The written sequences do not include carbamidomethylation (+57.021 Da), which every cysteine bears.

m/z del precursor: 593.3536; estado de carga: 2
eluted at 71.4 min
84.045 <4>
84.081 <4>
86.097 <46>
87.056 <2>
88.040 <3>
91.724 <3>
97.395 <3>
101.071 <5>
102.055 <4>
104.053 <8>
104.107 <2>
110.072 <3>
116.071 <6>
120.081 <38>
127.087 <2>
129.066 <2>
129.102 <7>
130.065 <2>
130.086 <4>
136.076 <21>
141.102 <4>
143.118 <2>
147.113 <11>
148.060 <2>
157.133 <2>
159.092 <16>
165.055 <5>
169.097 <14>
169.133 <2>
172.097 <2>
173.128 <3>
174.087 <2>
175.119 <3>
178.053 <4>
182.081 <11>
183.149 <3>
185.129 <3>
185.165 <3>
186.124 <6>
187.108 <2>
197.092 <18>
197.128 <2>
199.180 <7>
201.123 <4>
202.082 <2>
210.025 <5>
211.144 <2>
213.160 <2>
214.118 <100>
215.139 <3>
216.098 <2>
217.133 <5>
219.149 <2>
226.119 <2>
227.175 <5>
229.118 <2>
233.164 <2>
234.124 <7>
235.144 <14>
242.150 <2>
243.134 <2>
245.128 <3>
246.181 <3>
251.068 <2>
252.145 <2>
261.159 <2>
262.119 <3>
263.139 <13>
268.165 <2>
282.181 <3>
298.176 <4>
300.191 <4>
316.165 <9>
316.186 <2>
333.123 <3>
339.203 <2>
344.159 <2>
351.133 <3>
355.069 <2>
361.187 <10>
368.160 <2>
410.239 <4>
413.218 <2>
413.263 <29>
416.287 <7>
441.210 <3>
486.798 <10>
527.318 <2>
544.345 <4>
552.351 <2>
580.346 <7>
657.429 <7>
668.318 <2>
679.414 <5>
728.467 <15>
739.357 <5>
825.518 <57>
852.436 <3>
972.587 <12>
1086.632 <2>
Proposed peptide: VNFPALQGLVK
Certainty: very strong, 99%
Error: +0.8 ppm; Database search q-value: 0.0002; Species: Porites lobata; Measured neutral mass: 1184.693 Da
Fragment annotation: {"b2+": 214.118, "y8+": 825.518, "imm(L/I)": 86.097, "imm(F)": 120.081, "y8++": 413.263, "b2-NH3+": 197.092, "y7+": 728.467, "PA internal": 169.097, "y9+": 972.587, "y1+": 147.113, "b3+": 361.187, "y9++": 486.798, "FPA internal": 316.165, "NF-CO internal": 234.124, "y1-H2O+": 129.102, "y6+": 657.429, "y4+": 416.287, "PALQGL internal": 580.346, "a2+": 186.124, "imm(Q)": 101.071, "FP-CO internal": 217.133, "y1-NH3+": 130.086, "imm(Q-NH3)": 84.045, "y5+": 544.345, "imm(K-NH3)": 84.081, "PALQ internal": 410.239, "PA-CO internal": 141.102, "b4-NH3+": 441.210, "FP internal": 245.128, "AL internal": 185.129, "LV-CO internal": 185.165, "PAL internal": 282.181, "NF internal": 262.119, "y2+": 246.181, "AL-CO internal": 157.133, "imm(N)": 87.056, "b3-NH3+": 344.159, "y5-NH3+": 527.318, "LQ internal": 242.150, "LV internal": 213.160, "y10+": 1086.632}

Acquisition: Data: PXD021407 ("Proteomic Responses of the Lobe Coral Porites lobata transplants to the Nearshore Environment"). Sample origin: Porites lobata. The sample: material: coral fragment; extract: host S9 post-mitochondrial protein fraction, tryptic digest. The peptides come from proteins digested with trypsin. Which instrument and fragmentation? Q Exactive and HCD.